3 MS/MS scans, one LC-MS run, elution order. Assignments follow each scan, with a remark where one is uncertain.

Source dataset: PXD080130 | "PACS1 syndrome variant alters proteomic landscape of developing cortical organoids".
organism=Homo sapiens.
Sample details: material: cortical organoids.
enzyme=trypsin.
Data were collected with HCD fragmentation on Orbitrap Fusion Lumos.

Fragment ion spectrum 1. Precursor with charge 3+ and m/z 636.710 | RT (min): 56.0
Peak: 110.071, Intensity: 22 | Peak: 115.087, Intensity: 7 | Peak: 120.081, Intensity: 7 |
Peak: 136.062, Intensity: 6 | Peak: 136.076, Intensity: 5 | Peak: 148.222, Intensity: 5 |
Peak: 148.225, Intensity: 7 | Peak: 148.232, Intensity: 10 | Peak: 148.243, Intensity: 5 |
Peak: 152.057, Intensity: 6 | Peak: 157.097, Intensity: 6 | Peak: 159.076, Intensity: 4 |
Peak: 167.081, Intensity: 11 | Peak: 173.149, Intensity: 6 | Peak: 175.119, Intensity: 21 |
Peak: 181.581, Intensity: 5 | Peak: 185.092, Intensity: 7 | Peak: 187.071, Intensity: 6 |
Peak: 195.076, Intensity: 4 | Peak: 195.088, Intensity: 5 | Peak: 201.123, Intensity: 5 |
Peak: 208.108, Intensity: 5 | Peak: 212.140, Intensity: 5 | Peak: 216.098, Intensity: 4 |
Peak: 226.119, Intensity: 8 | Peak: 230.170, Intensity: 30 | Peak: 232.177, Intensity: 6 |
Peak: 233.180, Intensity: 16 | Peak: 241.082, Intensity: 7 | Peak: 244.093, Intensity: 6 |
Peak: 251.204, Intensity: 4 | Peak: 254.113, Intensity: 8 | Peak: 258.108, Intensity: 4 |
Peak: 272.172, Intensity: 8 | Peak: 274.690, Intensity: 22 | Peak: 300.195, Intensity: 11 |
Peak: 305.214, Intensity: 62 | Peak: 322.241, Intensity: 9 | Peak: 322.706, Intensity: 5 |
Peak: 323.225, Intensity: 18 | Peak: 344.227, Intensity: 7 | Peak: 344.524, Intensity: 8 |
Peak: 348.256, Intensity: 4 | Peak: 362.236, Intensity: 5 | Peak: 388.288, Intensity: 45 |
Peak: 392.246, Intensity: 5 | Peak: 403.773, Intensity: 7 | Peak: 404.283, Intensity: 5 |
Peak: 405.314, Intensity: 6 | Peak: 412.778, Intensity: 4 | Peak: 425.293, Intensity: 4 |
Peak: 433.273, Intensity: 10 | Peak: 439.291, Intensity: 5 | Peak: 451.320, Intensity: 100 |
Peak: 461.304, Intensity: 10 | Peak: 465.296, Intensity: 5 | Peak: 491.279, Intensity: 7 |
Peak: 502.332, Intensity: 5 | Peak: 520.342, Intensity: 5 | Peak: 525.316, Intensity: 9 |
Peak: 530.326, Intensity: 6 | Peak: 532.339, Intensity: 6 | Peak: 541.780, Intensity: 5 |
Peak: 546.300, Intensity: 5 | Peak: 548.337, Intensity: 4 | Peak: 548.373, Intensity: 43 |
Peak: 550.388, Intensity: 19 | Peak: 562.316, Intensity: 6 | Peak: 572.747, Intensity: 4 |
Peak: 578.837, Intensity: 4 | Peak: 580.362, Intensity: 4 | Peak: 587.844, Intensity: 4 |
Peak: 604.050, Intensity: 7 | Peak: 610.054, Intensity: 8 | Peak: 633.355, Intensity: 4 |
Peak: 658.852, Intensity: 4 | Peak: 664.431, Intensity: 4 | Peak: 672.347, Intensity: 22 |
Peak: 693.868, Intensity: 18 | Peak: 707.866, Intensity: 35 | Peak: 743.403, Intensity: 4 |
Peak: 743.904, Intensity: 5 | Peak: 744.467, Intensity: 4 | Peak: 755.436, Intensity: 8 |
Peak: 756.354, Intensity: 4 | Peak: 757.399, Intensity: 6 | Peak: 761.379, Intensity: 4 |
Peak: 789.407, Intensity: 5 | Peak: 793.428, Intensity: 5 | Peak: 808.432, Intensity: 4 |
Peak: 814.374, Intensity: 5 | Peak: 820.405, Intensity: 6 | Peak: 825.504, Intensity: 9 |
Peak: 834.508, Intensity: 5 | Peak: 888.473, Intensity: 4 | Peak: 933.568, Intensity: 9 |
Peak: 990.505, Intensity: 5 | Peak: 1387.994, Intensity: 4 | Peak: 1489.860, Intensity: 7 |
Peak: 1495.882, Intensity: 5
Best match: [+304.2071]-K[+304.2071]S[+79.9663]APATGGVK[+304.2071]
Confidence: 95%
Could also be: -
Monoisotopic mass: 1907.1063 Da | Observed mass: 1907.108 Da
Peak labels: 305.214 -> whole tag, 403.773 -> b2-H3PO4++, 439.291 -> b3-H3PO4++, 451.320 -> y1, 550.388 -> y2, 604.050 -> precursor-H3PO4+++, 664.431 -> y4, 933.568 -> y7

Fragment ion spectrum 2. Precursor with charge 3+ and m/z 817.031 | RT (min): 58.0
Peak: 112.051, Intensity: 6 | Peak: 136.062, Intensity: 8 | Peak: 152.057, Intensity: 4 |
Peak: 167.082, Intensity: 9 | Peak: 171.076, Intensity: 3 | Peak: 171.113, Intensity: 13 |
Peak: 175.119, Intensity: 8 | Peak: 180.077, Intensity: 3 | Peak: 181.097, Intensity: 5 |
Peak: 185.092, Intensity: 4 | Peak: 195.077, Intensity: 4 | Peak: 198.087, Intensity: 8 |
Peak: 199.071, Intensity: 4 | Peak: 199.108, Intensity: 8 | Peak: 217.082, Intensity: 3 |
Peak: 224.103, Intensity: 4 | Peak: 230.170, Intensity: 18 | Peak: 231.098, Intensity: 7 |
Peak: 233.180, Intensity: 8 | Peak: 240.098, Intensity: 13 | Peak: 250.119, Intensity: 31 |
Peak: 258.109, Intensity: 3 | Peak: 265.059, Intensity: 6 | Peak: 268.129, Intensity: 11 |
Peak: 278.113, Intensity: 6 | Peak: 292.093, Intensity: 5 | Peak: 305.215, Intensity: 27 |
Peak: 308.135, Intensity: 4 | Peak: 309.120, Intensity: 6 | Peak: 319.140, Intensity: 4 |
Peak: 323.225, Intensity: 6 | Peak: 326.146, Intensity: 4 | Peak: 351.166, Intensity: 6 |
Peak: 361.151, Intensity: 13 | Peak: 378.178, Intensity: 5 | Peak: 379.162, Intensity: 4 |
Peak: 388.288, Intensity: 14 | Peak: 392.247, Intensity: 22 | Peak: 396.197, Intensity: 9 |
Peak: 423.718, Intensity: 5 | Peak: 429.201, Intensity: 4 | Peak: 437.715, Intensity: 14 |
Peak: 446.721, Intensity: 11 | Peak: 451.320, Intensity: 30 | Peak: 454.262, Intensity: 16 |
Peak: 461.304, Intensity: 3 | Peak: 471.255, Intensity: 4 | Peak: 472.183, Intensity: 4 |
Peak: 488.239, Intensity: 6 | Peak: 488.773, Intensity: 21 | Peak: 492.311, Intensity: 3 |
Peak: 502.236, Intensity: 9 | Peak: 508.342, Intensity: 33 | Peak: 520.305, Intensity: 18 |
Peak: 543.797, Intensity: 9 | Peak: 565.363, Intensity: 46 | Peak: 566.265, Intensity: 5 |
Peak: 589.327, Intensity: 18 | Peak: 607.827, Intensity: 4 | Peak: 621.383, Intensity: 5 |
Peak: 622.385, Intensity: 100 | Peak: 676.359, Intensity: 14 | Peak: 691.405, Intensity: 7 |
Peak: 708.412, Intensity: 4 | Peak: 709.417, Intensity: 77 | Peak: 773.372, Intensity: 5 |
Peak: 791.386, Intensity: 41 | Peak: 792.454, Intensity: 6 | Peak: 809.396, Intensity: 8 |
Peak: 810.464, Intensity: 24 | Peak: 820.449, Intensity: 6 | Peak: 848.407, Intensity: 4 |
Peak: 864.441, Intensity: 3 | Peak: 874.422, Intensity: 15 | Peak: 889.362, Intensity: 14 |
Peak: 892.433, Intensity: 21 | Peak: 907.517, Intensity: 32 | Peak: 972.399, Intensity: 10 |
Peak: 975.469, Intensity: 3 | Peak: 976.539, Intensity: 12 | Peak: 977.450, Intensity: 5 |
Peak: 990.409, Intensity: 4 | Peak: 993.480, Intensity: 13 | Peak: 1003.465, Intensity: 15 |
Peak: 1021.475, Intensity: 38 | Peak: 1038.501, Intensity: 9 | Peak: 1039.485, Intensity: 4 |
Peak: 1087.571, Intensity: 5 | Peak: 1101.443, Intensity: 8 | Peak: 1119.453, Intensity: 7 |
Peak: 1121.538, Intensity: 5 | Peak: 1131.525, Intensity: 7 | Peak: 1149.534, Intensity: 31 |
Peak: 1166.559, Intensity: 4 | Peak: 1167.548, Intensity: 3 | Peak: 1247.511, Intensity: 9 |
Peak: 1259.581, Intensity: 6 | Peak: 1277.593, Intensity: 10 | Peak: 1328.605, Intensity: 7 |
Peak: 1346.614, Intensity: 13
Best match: [+304.2071]-SQS[+79.9663]SDTEQQS[+79.9663]PTSGGGK[+304.2071]
Confidence: 65%
Could also be: [+304.2071]-SQSS[+79.9663]DTEQQS[+79.9663]PTSGGGK[+304.2071] (prob. 30%)
Positional isomers that this scan does not fully resolve.
Protein's organism: Homo sapiens | Observed mass: 2448.071 Da
Peak labels (best match): 171.113 -> int. PT-CO, 181.097 -> int. PT-H2O, 199.071 -> int. DT-H2O, 199.108 -> int. PT, 217.082 -> int. DT, 231.098 -> int. TE, 240.098 -> int. EQ-H2O, 258.109 -> int. EQ, 265.059 -> int. S[+79.9663]P, 305.215 -> whole tag, 392.247 -> b1, 451.320 -> y1, 454.262 -> y7++, 488.773 -> y8-H3PO4++, 492.311 -> a2, 508.342 -> y2, 520.305 -> b2, 565.363 -> y3, 589.327 -> b3-H3PO4, 622.385 -> y4, 676.359 -> b4-H3PO4, 691.405 -> y5-H2O, 709.417 -> y5, 791.386 -> b5-H3PO4, 792.454 -> y6-H2O, 810.464 -> y6, 889.362 -> b5, 892.433 -> b6-H3PO4, 907.517 -> y7, 972.399 -> b6-H2O, 976.539 -> y8-H3PO4, 990.409 -> b6, 1021.475 -> b7-H3PO4, 1101.443 -> b7-H2O, 1119.453 -> b7, 1149.534 -> b8-H3PO4, 1247.511 -> b8, 1277.593 -> b9-H3PO4

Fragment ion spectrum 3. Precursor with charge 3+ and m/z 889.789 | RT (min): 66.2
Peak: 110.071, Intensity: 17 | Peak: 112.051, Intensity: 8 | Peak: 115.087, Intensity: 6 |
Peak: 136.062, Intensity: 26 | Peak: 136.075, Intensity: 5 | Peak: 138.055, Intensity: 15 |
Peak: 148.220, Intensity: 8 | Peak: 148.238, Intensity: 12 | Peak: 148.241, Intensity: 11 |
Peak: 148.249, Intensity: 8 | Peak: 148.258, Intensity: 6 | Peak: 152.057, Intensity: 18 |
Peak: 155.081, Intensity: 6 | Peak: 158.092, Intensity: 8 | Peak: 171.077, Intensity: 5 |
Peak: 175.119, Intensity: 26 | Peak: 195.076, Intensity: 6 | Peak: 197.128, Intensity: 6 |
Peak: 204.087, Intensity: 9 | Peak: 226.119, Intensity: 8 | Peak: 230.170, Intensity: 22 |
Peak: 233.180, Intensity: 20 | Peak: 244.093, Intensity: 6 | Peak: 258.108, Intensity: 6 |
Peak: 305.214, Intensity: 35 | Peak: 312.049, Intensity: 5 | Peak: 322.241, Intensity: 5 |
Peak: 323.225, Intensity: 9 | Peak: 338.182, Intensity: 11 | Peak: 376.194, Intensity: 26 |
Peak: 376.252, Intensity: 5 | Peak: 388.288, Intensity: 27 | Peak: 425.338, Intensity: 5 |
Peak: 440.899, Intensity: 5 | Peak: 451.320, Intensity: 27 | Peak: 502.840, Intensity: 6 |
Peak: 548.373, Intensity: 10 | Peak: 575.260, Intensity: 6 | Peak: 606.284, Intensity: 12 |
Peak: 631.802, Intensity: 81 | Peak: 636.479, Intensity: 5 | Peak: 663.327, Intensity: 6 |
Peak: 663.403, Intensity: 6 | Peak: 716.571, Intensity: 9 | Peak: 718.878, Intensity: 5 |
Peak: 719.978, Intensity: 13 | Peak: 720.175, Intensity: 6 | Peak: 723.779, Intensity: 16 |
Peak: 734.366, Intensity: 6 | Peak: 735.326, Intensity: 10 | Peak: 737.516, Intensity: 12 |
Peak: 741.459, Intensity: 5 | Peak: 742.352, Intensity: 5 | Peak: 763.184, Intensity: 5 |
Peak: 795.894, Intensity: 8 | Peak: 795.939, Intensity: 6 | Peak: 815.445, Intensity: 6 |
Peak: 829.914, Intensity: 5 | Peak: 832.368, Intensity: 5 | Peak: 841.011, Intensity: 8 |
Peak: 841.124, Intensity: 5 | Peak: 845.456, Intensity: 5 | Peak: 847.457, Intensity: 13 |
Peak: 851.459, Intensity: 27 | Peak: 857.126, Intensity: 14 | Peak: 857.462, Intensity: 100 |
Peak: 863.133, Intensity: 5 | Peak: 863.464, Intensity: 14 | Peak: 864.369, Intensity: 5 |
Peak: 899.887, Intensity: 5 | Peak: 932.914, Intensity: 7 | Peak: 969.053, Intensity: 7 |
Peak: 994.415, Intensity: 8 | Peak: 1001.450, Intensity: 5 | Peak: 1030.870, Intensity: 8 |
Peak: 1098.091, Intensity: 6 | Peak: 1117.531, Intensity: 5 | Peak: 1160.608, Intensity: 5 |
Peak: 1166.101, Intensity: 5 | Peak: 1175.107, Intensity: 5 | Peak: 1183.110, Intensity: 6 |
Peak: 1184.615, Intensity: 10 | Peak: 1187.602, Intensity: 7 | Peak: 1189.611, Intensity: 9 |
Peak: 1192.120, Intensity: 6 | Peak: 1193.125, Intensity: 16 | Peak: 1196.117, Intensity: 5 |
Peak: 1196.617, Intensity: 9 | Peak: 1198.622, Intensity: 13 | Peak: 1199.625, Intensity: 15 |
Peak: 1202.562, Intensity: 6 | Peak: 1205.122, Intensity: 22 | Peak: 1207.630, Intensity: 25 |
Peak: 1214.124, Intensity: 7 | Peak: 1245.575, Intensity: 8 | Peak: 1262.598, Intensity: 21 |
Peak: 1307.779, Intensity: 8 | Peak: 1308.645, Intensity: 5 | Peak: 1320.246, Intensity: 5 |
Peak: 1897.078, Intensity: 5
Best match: [+304.2071]-K[+304.2071]SSS[+79.9663]LVDIREEETEGGSR
Confidence: 35%
Could also be: [+304.2071]-K[+304.2071]SS[+79.9663]SLVDIREEETEGGSR (prob. 30%); [+304.2071]-K[+304.2071]S[+79.9663]SSLVDIREEETEGGSR (prob. 30%)
Positional isomers that this scan does not fully resolve.
Protein's organism: Homo sapiens | Observed mass: 2666.345 Da
Peak labels (best match): 158.092 -> y1-NH3, 175.119 -> y1, 244.093 -> int. EGG, 305.214 -> whole tag, 376.194 -> y4, 575.260 -> y10++, 606.284 -> y6, 631.802 -> y11++, 735.326 -> y7, 737.516 -> b1, 857.126 -> precursor-H3PO4+++, 864.369 -> y8, 1245.575 -> y11-NH3, 1262.598 -> y11, 1307.779 -> b7-H3PO4